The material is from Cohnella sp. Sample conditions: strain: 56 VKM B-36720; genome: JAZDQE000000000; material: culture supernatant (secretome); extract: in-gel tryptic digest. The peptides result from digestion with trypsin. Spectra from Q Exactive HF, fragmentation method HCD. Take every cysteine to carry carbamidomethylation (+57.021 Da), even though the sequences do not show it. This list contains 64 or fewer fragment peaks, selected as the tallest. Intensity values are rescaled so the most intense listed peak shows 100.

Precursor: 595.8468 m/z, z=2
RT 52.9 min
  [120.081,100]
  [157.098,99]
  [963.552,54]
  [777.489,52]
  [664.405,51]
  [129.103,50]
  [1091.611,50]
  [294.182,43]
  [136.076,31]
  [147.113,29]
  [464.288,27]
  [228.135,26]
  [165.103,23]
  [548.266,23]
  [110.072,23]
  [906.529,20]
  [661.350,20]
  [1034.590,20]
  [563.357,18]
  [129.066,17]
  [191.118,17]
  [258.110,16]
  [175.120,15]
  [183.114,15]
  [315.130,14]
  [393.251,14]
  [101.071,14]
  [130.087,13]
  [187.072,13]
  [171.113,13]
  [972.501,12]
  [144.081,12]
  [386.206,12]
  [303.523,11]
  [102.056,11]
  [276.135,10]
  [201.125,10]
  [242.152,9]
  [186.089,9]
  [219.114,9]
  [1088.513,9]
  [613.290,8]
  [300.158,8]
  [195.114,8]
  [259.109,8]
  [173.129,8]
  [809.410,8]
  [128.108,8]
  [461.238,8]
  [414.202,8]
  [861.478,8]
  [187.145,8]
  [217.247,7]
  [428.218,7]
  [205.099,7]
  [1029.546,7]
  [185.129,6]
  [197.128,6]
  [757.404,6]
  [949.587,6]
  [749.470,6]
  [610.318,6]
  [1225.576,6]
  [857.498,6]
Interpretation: VGAEGLTVAVFK
Match probability: 0.90
Also possible: VGAGELTVAVFK [0.10]
These differ by one swap of neighbours.
PTMs: none | Formula: C55H91N13O16 | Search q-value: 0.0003
Fragment assignments (first sequence): {"120.081": "Imm-F", "157.098": "b2", "963.552": "y9", "777.489": "y7", "664.405": "y6", "129.103": "a2", "1091.611": "y11", "294.182": "y2", "147.113": "y1", "464.288": "y4", "228.135": "b3", "1034.590": "y10", "563.357": "y5", "129.066": "internal GA", "258.110": "internal GAE", "183.114": "internal TV-H2O", "315.130": "internal GAEG", "393.251": "y3", "101.071": "internal GA-CO", "130.087": "y1-NH3", "187.072": "internal EG", "171.113": "internal GL", "386.206": "a5", "102.056": "Imm-E", "201.125": "internal TV", "300.158": "internal EGL", "173.129": "internal TV-CO", "414.202": "b5", "610.318": "b7-H2O"}